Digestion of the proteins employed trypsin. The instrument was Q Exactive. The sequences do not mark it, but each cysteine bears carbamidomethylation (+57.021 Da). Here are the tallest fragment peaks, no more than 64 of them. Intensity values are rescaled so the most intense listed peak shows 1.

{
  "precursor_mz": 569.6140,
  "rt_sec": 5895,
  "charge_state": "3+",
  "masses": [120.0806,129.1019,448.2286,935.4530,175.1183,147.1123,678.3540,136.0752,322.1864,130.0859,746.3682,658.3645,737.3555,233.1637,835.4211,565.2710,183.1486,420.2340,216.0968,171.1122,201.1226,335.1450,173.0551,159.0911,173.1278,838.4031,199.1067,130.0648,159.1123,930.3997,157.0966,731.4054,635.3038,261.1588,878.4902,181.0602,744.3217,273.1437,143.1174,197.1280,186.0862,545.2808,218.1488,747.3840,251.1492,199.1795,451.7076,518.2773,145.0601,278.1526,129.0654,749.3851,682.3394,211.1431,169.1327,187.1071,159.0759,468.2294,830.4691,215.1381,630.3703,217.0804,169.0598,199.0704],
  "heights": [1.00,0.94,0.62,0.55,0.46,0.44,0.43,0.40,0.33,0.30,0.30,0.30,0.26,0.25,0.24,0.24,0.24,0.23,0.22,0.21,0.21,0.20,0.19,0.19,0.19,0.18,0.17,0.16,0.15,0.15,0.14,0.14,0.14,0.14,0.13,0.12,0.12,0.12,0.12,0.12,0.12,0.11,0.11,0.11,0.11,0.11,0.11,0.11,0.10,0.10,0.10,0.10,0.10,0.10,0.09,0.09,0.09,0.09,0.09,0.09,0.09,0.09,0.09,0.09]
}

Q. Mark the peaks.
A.
120.0806	imm. F
159.0911	imm. W
175.1183	y1
199.0704	b2-NH3
216.0968	b2
322.1864	y2
565.2710	y4
678.3540	y5
682.3394	y10++
737.3555	y11-H2O++
744.3217	b6
746.3682	y11++
930.3997	b7

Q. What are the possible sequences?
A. SQQERDWVLNEFR
Confidence in the match: confident, 99%

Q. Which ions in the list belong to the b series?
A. b2, b6 and b7.